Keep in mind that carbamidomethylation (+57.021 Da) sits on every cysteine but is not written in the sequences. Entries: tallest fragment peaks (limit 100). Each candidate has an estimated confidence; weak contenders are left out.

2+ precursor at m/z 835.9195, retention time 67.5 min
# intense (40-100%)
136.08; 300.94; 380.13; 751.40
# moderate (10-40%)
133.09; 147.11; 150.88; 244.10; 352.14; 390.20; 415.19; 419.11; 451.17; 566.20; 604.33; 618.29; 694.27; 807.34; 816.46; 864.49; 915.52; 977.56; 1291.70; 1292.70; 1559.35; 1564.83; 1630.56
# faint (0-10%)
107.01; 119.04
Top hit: [Formyl]-MGYADQIIFTLNEK
Match confidence: 90%
Elemental formula: C75H115N17O24S
Calculated mass: 1669.8022 Da
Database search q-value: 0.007
Fragment assignments:
136.08  imm. Y
147.11  y1
244.10  int DQ
352.14  a3
380.13  b3
390.20  y3
451.17  b4
566.20  b5
604.33  y5
694.27  b6
751.40  y6
807.34  b7
864.49  y7
977.56  y8
1291.70  y11
1292.70  y11 iso1

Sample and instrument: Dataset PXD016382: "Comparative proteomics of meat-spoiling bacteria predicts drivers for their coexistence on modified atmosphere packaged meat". Experimental condition: material: bacterial cells; medium: meat simulation medium; time: exponential growth phase. The proteins had been digested by trypsin. Mass spectrometer Q Exactive HF-X, fragmentation HCD.